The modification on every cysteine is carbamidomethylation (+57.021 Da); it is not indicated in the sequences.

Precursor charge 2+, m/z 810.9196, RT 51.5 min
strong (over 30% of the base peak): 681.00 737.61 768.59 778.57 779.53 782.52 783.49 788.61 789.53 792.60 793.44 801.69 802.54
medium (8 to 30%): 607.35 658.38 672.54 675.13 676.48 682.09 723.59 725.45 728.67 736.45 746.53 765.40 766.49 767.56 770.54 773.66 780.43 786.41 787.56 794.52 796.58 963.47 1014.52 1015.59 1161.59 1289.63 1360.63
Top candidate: NEIGMLKVEFQALE (0.99)
Modified residues: none | Precursor mass error: +1.1 ppm | Bonds covered: 8 of 13 | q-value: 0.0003 | Measured neutral mass: 1619.825 Da | Specificity: one end was not made by the enzyme
Peak identities: y5 = 607.35, y6 = 736.45, y8 = 963.47, b6 = 658.38, b7 = 786.41, b9 = 1014.52, b10 = 1161.59, b11 = 1289.63, b12 = 1360.63, b12++ = 681.00, b13++ = 737.61, parent-H2O++ = 801.69, b9 M+1 = 1015.59

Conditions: Experimental condition: run type: standard; material: synthetic tryptic peptide pool. Tandem mass spectra were obtained on Orbitrap Fusion ETD by means of CID fragmentation. Fragment masses are of low resolution, good to about 0.5 m/z. The sample consists of synthetic peptides.